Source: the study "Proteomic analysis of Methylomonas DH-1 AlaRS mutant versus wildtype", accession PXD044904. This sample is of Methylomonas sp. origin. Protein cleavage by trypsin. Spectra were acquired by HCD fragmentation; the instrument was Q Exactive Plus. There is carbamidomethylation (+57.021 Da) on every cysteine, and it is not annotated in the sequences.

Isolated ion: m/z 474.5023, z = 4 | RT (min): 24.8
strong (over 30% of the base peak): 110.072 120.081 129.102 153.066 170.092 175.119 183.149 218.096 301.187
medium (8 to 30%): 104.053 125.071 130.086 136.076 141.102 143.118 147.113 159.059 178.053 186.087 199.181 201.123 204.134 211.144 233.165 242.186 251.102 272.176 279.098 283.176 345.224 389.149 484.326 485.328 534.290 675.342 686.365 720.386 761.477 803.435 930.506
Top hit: NMPLGTTLHCVELKPGK
Estimated confidence: 90%
Could also be: none found
Modifications: only the fixed ones | Elemental formula: C82H139N23O24S2 | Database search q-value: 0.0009 | Protein: Large ribosomal subunit protein uL2 (rplB, A0A291INL5) | Residues: 134-150
Fragment assignments:
m/z 129.102: y1-H2O
m/z 301.187: y3
m/z 110.072: Imm-H
m/z 218.096: a2
m/z 147.113: y1
m/z 204.134: y2
m/z 130.086: y1-NH3
m/z 104.053: Imm-M
m/z 720.386: y13++
m/z 930.506: y8
m/z 534.290: y9++
m/z 283.176: y3-H2O
m/z 389.149: internal-CVE